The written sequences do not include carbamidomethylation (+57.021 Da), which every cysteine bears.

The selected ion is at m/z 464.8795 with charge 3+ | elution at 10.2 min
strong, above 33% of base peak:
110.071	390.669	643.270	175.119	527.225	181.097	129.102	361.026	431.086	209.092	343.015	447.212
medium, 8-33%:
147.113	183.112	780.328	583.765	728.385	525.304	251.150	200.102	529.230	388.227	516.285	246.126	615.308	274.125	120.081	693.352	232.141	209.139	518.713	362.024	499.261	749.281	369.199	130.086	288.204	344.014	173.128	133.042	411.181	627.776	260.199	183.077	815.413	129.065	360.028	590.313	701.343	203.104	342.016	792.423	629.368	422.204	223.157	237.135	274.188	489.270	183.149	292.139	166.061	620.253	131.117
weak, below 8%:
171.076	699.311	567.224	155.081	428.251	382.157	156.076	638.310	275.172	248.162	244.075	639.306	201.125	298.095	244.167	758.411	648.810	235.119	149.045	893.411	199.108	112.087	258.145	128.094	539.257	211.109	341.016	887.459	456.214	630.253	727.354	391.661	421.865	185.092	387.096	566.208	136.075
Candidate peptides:
1. EPLCLHNCHGR [0.99]
PTMs: only the fixed ones; Formula: C56H89N21O17S2; Mass error: -1.4 ppm; Cleavages seen: 10 of 10; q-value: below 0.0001; From protein: Tenascin (TNC, F1MRZ6); Location: 281-291; Measured neutral mass: 1391.617 Da; Stretches of unproven order: none
Peak annotations: Imm-H at 110.07 | Imm-R-NH3 at 112.09 | Imm-C(cam) at 133.04 | y1 at 175.12 | a2 at 199.11 | b2-H2O at 209.09 | y2 at 232.14 | y3 at 369.20 | y6-NH3++ at 382.16 | y6++ at 390.67 | int CLH at 411.18 | y10+++ at 421.87 | y7++ at 447.21 | y8-NH3++ at 518.71 | y8++ at 527.23 | y4 at 529.23 | y9++ at 583.77 | y5 at 643.27 | y6 at 780.33 | y7 at 893.41

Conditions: This sample is of Bos taurus origin. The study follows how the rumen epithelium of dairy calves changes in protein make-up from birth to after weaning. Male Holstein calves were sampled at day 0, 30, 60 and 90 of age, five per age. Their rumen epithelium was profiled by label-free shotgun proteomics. The sample: strain: Holstein; material: rumen epithelium. Enzyme used for proteolysis: trypsin. Note that the data were acquired on Q Exactive HF with HCD fragmentation.